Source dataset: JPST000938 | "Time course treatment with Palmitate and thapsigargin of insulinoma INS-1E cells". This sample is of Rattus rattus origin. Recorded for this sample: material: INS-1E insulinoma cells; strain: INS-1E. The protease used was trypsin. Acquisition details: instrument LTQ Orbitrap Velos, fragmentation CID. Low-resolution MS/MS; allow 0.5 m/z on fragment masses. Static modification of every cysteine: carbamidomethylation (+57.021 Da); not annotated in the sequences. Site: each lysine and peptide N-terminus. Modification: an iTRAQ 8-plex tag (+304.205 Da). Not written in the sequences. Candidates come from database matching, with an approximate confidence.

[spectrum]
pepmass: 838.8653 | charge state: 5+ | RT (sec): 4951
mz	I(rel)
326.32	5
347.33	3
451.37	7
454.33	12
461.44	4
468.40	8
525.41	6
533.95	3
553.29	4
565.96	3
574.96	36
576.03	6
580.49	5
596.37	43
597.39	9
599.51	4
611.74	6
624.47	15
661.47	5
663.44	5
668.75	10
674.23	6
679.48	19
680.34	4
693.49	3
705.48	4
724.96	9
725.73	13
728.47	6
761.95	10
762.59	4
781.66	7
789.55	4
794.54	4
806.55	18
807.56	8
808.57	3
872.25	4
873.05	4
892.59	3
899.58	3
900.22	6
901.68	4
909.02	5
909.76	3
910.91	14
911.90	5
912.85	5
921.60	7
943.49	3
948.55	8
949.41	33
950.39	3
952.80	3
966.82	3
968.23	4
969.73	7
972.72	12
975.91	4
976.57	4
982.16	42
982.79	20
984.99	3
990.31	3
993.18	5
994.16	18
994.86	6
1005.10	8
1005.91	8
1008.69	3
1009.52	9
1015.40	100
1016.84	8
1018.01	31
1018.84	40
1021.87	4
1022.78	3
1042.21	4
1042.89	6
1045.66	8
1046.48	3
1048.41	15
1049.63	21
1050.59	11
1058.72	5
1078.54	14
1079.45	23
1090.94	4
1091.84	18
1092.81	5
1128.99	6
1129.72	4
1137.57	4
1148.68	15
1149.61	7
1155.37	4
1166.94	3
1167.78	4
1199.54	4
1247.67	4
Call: YQPLDQVVVDDKFPDCTLLLRFPELEK [high]
Modifications: only the fixed ones
Theoretical neutral mass: 4189.2901 Da
Intensity explained: 38%
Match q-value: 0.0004
Residues whose order the peaks leave open: P3-L4, V9-D10, D11-K12, P14-L18, L20-L25
Peak annotations:
451.37	y1
580.49	y2
668.75	y8^2+
724.96	y9^2+
1018.01	y14^2+
679.48	y14^3+
1091.84	y15^2+
910.91	y17^3+
982.16	y19^3+
468.40	b1
596.37	b2
806.55	b4
921.60	b5
1049.63	b6
1148.68	b7
574.96	b7^2+
624.47	b8^2+
1078.54	b13^2+
597.39	b2 isotope
807.56	b4 isotope
1050.59	b6 isotope
1149.61	b7 isotope